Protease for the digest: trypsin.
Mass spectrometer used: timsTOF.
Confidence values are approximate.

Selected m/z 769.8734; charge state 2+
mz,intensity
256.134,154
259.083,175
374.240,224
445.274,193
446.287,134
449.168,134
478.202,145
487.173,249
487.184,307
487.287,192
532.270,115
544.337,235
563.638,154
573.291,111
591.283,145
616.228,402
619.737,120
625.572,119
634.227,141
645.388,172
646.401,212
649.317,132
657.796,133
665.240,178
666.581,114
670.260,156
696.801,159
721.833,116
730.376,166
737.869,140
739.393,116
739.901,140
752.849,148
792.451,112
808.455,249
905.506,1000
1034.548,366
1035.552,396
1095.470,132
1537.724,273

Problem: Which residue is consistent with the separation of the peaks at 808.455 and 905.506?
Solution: gap=97.051; residue=proline (P); residue mass=97.053

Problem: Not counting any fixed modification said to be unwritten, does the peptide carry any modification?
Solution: Yes. Mods: oxidation on M4.

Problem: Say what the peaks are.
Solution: 374.24 -> y4 | 445.27 -> y5 | 544.34 -> y6 | 645.39 -> y7 | 808.46 -> y8 | 905.51 -> y9 | 1034.55 -> y10 | 591.28 -> y11^2+ | 634.23 -> b5 | 487.18 -> b4-H2O | 616.23 -> b5-H2O | 737.87 -> parent-CH4SO^2+ | 532.27 -> PYTVA internal | 1035.55 -> y10 iso1

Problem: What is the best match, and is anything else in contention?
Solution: {"ELDM[Oxidation]EPYTVAGVAK": "99%"}

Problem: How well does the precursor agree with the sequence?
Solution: Calculation gives m/z 769.8740, hence an error of -0.8 ppm.